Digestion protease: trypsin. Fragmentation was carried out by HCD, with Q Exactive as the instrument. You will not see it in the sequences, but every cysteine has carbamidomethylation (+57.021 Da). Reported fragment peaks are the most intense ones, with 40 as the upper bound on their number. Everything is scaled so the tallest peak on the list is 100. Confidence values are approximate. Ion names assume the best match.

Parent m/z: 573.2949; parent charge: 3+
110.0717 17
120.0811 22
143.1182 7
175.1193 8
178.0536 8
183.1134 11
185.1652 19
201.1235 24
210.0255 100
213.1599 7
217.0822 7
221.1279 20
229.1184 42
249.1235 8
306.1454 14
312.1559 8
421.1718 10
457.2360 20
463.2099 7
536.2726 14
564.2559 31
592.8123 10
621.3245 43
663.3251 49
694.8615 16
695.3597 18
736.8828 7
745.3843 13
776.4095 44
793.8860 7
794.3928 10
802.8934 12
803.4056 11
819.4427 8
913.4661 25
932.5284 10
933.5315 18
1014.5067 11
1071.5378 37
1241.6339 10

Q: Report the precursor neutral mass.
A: 1716.863 Da, calculated as (m/z − 1.00728) × 3.

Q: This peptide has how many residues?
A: 15 residues long.

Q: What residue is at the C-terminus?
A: Arginine, R.

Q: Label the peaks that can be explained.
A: 175.1193: y1; 463.2099: y3; 564.2559: y4; 663.3251: y5; 776.4095: y6; 913.4661: y7; 457.2360: y7²⁺; 1014.5067: y8; 1071.5378: y9; 536.2726: y9²⁺; 592.8123: y10²⁺; 1241.6339: y11; 621.3245: y11²⁺; 694.8615: y12²⁺; 745.3843: y13²⁺; 802.8934: y14²⁺; 229.1184: b2; 793.8860: y14-H2O²⁺; 794.3928: y14-NH3²⁺; 312.1559: b3-H2O; 201.1235: a2; 185.1652: internal LV-CO; 213.1599: internal LV; 217.0822: internal DT; 221.1279: internal TF-CO; 249.1235: internal TF; 306.1454: internal TFG; 421.1718: internal DTFG; 110.0717: immonium H; 120.0811: immonium F; 695.3597: y12²⁺ iso1

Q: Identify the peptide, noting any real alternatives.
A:
1) IDTFGIGTHLVTCQR (0.99)

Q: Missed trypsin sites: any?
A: None were missed.

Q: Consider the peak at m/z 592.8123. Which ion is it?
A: Assignment for m/z 592.8123: y10²⁺, i.e. the last 10 residues (IGTHLVTCQR), charge 2+.

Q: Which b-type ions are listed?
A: b2.

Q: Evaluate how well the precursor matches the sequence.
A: m/z calculated: 573.2945. Resulting error: +0.7 ppm.